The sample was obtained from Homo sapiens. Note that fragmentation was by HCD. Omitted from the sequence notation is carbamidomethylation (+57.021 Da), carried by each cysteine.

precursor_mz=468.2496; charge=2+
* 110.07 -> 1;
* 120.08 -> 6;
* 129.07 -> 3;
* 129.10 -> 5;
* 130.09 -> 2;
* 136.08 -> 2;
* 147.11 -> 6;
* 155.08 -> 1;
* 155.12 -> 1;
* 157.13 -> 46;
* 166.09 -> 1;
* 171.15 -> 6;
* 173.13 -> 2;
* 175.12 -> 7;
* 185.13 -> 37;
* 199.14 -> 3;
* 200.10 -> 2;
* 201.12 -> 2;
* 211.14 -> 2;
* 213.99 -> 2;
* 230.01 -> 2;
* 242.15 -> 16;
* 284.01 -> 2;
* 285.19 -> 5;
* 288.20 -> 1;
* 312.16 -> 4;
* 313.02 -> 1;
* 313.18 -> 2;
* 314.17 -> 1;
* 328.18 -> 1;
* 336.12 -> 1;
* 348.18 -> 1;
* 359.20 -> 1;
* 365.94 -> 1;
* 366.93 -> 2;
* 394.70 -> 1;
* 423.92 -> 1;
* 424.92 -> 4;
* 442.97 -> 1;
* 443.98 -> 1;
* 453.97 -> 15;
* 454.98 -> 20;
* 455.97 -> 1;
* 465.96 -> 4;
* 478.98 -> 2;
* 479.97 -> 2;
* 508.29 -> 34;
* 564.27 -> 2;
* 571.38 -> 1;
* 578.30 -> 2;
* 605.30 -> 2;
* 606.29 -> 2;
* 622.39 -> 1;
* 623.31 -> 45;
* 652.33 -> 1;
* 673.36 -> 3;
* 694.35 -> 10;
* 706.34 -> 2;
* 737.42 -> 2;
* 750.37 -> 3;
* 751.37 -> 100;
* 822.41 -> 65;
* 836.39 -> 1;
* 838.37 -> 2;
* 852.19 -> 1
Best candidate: IAGAN[Deamidated]GYLR
Estimated probability: 99%
Mods: deamidation on N5 | Formula: C41H66N12O13 | Precursor error: -2.8 ppm | Matched intensity: 75% | Order not fixed by the main ion series: G6-Y7
Peak assignments: [(751.37, "y7"), (822.41, "y8"), (157.13, "a2"), (623.31, "y5"), (185.13, "b2"), (508.29, "y4"), (242.15, "b3"), (694.35, "y6"), (175.12, "y1"), (285.19, "a4"), (312.16, "y5++"), (129.07, "internal AG"), (606.29, "y5-NH3"), (136.08, "imm(Y)"), (313.18, "b4"), (200.10, "internal AGA"), (288.20, "y2"), (336.12, "internal N[Deamidated]GY")]